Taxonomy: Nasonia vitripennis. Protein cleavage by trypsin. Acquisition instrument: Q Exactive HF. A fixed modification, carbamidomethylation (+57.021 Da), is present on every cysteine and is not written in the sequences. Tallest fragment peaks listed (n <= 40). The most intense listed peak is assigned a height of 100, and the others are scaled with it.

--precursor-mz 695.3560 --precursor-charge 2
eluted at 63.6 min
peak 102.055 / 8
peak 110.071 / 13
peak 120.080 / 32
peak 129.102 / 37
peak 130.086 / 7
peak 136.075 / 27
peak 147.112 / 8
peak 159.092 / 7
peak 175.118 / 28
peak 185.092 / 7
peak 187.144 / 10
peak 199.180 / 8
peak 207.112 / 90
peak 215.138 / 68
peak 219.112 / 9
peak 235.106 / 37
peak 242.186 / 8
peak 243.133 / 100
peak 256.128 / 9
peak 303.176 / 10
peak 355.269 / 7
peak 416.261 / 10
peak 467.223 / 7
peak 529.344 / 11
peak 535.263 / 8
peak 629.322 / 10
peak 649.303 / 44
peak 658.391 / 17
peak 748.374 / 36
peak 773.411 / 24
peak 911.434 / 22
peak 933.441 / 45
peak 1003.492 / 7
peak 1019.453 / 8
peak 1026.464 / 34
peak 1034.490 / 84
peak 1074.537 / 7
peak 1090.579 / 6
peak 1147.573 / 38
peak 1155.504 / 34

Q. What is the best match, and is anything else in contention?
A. LEITCDELLQR
Chance of being right: 0.99
Alternative assignments: none

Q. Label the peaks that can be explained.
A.
175.118,y1
303.176,y2
416.261,y3
529.344,y4
658.391,y5
773.411,y6
933.441,y7
467.223,y7++
1034.490,y8
1147.573,y9
243.133,b2
215.138,a2
102.055,imm. E

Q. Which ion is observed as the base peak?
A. At m/z 243.133 the ion is b2, which denotes the first 2 residues (LE), charge 1+.

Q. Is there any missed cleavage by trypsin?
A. The peptide contains none.

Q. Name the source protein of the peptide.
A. Cytochrome P450 (A0A7M7HBD9), residues 258 to 268 (shared; other genes: 1).

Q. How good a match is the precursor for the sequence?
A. Calculation gives m/z 695.3558, hence an error of +0.3 ppm.